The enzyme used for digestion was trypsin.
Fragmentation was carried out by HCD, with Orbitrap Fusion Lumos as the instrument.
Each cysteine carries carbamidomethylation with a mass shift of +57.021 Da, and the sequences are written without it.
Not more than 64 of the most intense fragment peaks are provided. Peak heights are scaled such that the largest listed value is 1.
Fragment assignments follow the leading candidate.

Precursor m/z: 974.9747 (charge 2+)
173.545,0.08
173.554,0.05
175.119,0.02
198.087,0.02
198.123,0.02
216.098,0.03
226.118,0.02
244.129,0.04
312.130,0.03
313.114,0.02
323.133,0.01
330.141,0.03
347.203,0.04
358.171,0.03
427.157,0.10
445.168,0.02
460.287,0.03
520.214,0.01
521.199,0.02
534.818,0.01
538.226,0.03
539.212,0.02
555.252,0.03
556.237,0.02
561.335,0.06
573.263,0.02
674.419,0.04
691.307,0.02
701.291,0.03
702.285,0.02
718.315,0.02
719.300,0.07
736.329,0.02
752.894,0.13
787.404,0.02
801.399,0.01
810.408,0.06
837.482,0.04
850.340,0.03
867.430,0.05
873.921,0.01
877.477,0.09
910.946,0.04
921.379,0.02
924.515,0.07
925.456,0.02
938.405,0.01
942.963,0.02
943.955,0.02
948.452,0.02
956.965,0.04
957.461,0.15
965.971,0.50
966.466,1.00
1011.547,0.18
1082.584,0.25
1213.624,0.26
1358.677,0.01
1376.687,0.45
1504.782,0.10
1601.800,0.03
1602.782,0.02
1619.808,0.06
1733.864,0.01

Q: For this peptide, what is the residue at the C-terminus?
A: The residue is arginine (R).

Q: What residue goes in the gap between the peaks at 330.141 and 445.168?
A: A residue mass of 115.027, that of asparagine (N) with deamidation, matches the observed gap of 115.027.

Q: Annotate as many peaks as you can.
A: 175.12: y1 +R; 347.20: y3 +TA; 460.29: y4 +L; 561.34: y5 +T; 674.42: y6 +L; 837.48: y7 +Y; 924.52: y8 +S; 1011.55: y9 +S; 1082.58: y10 +A; 1213.62: y11 +M; 1376.69: y12 +Y; 1504.78: y13 +K; 752.89: y13++; 1619.81: y14 +N[Deamidated]; 810.41: y14++; 1733.86: y15 +N; 867.43: y15++; 910.95: y16++ +S; 216.10: b2 +QS; 330.14: b3 +N; 445.17: b4 +N[Deamidated]; 573.26: b5 +K; 736.33: b6 +Y; 938.41: b8 +MA; 1358.68: y12-H2O; 1601.80: y14-H2O; 1602.78: y14-NH3; 801.40: y14-H2O++; 198.09: b2-H2O; 312.13: b3-H2O; 313.11: b3-NH3; 427.16: b4-H2O; 555.25: b5-H2O; 556.24: b5-NH3; 718.32: b6-H2O; 719.30: b6-NH3; 850.34: b7-NH3; 921.38: b8-NH3; 965.97: precursor-H2O++; 966.47: precursor-NH3++; 244.13: int(N[Deamidated]K); 358.17: int(NN[Deamidated]K)

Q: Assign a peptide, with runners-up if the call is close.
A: QSNN[Deamidated]KYMASSYLTLTAR 99%

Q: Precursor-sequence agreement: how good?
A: The m/z calculates to 974.9753, so the error is -0.6 ppm.

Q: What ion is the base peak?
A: The peak at m/z 966.466 is precursor-NH3++: the whole peptide after loss of ammonia.

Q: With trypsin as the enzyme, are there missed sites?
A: Number missed: 1, directly after K5.

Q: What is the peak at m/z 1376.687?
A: Peak m/z 1376.687 -> y12: the last 12 residues (YMASSYLTLTAR), charge 1+.